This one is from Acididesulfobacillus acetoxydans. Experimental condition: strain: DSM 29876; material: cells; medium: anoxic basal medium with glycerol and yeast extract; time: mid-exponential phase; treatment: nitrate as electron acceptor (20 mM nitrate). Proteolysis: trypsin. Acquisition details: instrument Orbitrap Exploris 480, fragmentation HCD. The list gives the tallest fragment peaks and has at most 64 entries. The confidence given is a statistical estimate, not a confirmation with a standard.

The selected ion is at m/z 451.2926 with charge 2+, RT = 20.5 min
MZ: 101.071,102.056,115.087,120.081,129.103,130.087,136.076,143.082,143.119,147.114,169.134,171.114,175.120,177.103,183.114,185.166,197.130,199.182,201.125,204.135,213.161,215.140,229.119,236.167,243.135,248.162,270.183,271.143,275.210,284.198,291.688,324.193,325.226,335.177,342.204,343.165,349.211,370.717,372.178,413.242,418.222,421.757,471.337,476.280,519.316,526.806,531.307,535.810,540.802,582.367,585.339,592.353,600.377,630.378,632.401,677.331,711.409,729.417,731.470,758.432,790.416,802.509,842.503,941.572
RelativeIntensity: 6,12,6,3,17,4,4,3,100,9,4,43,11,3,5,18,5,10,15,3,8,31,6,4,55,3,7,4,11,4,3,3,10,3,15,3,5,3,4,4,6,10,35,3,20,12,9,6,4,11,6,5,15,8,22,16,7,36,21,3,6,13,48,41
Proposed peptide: VAVLGLTTK 0.99
Mods: none
Elemental formula: C41H76N10O12
Theoretical neutral mass: 900.5644 Da
Precursor error: +6.9 ppm
Explained peaks: 129.103 y1-H2O | 130.087 y1-NH3 | 143.119 a2 | 147.114 y1 | 171.114 b2 | 248.162 y2 | 270.183 b3 | 349.211 y3 | 519.316 y5 | 632.401 y6 | 731.470 y7 | 802.509 y8
Likely co-fragmented peptide: AVIEVLEEPVKK, 3+, precursor 451.94. Ions: 275.210 y2 | 284.198 b3 | 413.242 b4 | 600.377 y5 | 729.417 y6 | 842.503 y7 | 941.572 y8